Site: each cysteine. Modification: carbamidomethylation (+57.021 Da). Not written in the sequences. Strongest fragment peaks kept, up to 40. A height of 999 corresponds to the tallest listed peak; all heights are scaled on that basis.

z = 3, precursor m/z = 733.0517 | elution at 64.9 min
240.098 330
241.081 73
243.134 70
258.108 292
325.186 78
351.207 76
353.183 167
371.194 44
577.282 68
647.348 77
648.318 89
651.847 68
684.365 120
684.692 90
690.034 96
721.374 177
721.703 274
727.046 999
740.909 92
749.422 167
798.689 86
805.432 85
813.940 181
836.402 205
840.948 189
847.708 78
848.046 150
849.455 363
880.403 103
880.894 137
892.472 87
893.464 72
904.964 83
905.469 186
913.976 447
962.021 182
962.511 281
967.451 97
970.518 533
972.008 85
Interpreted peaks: 240.098 b2-18, 241.081 b2-17, 243.134 internal-LE, 258.108 b2, 351.207 y5(2+), 353.183 b3-18, 371.194 b3, 647.348 y16(3+), 690.034 y17(3+), 727.046 precursor-18(3+), 740.909 y12-17(2+), 749.422 y12(2+), 805.432 y13-17(2+), 813.940 y13(2+), 840.948 y14-17(2+), 849.455 y14(2+), 904.964 y15-18(2+), 905.469 y15-17(2+), 913.976 y15(2+), 970.518 y16(2+)
Putative peptide: EQLEAEAQALRQELERQR
Reliability: highly likely, 90%
Modifications: none | Chemical formula: C90H153N31O33 | Theoretical neutral mass: 2196.1247 Da | Error: +3.9 ppm | Matched intensity: 64% | Bonds covered: 7 of 17 | Protein's organism: Homo sapiens | Stretches of unproven order: A7-E13, L14-R18

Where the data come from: Sample from Homo sapiens. Experimental condition: strain: U2OS; treatment: untreated; time: 0 h; extract: His10-SUMO-2 conjugate purification (denaturing). Protease used: trypsin. Fragmentation technique: HCD.